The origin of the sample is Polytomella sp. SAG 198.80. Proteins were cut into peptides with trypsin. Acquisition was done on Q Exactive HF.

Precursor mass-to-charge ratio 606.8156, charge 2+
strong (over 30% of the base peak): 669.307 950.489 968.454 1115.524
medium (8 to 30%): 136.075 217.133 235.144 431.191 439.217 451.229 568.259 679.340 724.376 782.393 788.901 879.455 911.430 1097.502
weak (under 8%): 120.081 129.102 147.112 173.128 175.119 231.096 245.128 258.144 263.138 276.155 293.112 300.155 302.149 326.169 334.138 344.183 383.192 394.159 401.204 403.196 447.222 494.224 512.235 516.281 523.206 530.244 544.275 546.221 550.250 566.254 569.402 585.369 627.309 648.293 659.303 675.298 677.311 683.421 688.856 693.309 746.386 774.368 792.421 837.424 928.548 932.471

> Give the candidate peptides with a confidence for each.
1. YVASLLDFER 0.99

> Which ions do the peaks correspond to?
[(120.081, "imm. F"), (136.075, "imm. Y"), (175.119, "y_1"), (235.144, "a_2"), (245.128, "b_2-H2O"), (258.144, "int. VAS"), (263.138, "b_2"), (403.196, "b_4-H2O"), (451.229, "y_3"), (516.281, "b_5-H2O"), (566.254, "y_4"), (679.340, "y_5"), (792.421, "y_6"), (879.455, "y_7"), (932.471, "y_8-H2O"), (950.489, "y_8")]

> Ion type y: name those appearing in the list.
y1, y3, y4, y5, y6, y7 and y8.